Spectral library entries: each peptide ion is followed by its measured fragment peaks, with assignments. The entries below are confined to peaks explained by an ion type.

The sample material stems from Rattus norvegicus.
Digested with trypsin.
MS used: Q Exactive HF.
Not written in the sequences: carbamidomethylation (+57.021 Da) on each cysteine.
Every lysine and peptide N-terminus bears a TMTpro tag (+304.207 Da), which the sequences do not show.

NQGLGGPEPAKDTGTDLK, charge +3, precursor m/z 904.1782
> [305.214,37%] whole tag
> [419.257,24%] b1
> [451.320,40%] y1
> [547.315,24%] b2
> [564.404,53%] y2
> [604.337,28%] b3
> [679.430,14%] y3
> [689.426,19%] a4
> [717.421,51%] b4
> [774.442,32%] b5
> [831.464,42%] b6
> [837.498,19%] y5
> [938.547,56%] y6
> [1029.563,16%] a8
> [1053.576,40%] y7
> [1057.559,81%] b8
> [1225.653,14%] b10
> [1485.875,22%] y8
> [1653.966,100%] y10
> [1657.948,23%] b11
> [1772.978,50%] b12
> [1880.059,31%] y12
> [1937.084,24%] y13
> [1994.103,45%] y14
Conf.: 0.99